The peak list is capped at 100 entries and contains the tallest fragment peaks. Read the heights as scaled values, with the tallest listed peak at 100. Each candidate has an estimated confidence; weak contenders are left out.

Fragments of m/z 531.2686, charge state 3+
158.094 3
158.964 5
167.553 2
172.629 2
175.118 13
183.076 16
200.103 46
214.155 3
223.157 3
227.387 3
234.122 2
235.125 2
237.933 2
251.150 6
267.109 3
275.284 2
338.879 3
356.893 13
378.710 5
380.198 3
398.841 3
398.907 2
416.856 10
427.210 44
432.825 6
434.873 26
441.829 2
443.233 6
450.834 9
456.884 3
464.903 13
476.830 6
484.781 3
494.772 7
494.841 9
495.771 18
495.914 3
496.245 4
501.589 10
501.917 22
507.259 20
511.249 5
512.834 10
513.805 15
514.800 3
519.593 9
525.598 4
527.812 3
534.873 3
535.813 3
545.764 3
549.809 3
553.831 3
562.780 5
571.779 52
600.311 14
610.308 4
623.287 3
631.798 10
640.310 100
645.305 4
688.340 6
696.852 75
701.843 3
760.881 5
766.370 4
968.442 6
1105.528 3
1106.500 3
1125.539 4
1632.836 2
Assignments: y1-NH3+ at 158.094; y1+ at 175.118; b2-NH3+ at 183.076; b2+ at 200.103; internal-IH-CO at 223.157; internal-IH at 251.150; internal-HE at 267.109; y6++ at 378.710; y10+++ at 427.210; y7++ at 443.233; y11+++ at 464.903; y8++ at 507.259; p-NH3+++ at 525.598; y9-H2O++ at 562.780; y9++ at 571.779; y5+ at 600.311; y10-NH3++ at 631.798; y10++ at 640.310; y11-NH3++ at 688.340; y11++ at 696.852; y12++ at 760.881; y9-NH3+ at 1125.539
Matches: {"AQIHEQERPQAER": "almost certain"}
Mods: none
Chemical formula: C65H106N24O23
Protein match: Protein translocase subunit SecA (secA, Q04J70)
Location: 777-789
Measured neutral mass: 1590.784 Da

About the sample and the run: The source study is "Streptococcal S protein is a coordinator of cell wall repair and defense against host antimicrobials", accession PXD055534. Source species: Streptococcus pneumoniae D39. Sample conditions: strain: D39; material: cell lysate; medium: C+Y medium; time: exponential phase (OD600 0.2); extract: GFP-Trap pull-down. Peptides were produced with trypsin as the protease. The measurements were made on Orbitrap Exploris 480.